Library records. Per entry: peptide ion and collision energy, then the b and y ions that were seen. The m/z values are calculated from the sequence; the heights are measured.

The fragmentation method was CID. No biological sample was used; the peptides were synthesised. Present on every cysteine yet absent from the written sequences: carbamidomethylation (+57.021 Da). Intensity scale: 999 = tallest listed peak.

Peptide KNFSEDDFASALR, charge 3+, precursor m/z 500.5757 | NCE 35
175.119 (30) <y1>
223.640 (50) <y4++>
259.158 (110) <y5++>
288.203 (140) <y2>
332.692 (140) <y6++>
359.240 (240) <y3>
361.161 (20) <b6++>
390.214 (50) <b3>
418.675 (140) <b7++>
446.272 (999) <y4>
477.246 (30) <b4>
492.209 (300) <b8++>
517.309 (639) <y5>
527.727 (430) <b9++>
555.757 (20) <y10++>
571.243 (130) <b10++>
606.288 (120) <b5>
629.291 (10) <y11++>
663.304 (60) <b12++>
664.378 (80) <y6>
686.312 (20) <y12++>
721.315 (50) <b6>
836.342 (270) <b7>
983.411 (100) <b8>
1054.448 (20) <b9>

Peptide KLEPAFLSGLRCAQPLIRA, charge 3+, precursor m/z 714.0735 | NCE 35
371.229 (40) <b3>
569.377 (30) <y5>
627.859 (10) <y11++>
671.375 (50) <y12++>
686.387 (30) <b6>
697.436 (20) <y6>
727.917 (20) <y13++>
786.422 (20) <b14++>
801.451 (50) <y14++>
836.969 (30) <y15++>
885.496 (999) <y16++>
886.503 (310) <b8>
950.017 (500) <y17++>
1006.559 (460) <y18++>

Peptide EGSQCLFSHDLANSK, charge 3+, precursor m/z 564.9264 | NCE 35
348.188 (20) <y3>
392.701 (120) <y7++>
419.225 (140) <y4>
436.217 (519) <y8++>
509.751 (729) <y9++>
532.309 (180) <y5>
566.293 (90) <y10++>
637.777 (20) <b11++>
646.309 (999) <y11++>
647.336 (160) <y6>
710.338 (70) <y12++>
730.317 (20) <b13++>
753.854 (60) <y13++>
782.365 (20) <y14++>
784.395 (20) <y7>
871.427 (20) <y8>

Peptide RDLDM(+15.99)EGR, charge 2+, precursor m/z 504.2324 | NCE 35
232.140 (999) <y2>
272.135 (285) <b2>
426.182 (285) <y7++>
500.246 (428) <b4>
736.329 (143) <y6>
776.324 (714) <b6>

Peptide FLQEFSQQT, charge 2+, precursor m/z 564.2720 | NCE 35
248.124 (120) <y2>
261.160 (70) <b2>
376.183 (150) <y3>
389.218 (140) <b3>
463.215 (849) <y4>
518.261 (250) <b4>
610.283 (170) <y5>
665.329 (999) <b5>
739.326 (130) <y6>
752.361 (210) <b6>
867.384 (50) <y7>
880.420 (140) <b7>
1008.479 (140) <b8>

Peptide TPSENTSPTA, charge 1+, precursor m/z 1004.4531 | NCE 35
288.155 (39) <y3>
375.187 (59) <y4>
415.182 (59) <b4>
476.235 (59) <y5>
529.225 (372) <b5>
590.278 (98) <y6>
630.273 (333) <b6>
717.305 (999) <b7>
719.321 (98) <y7>
806.353 (137) <y8>
814.358 (59) <b8>
903.405 (98) <y9>
915.405 (392) <b9>

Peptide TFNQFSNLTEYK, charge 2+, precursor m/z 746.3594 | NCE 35
249.123 (80) <b2>
310.176 (240) <y2>
363.166 (40) <b3>
439.219 (130) <y3>
491.225 (160) <b4>
540.266 (450) <y4>
565.280 (30) <y9++>
622.301 (969) <y10++>
638.293 (200) <b5>
653.350 (190) <y5>
695.836 (70) <y11++>
725.325 (60) <b6>
767.393 (350) <y6>
839.368 (30) <b7>
854.425 (859) <y7>
952.452 (130) <b8>
1001.494 (999) <y8>
1053.500 (60) <b9>
1129.552 (270) <y9>
1182.543 (160) <b10>
1243.595 (460) <y10>
1345.606 (80) <b11>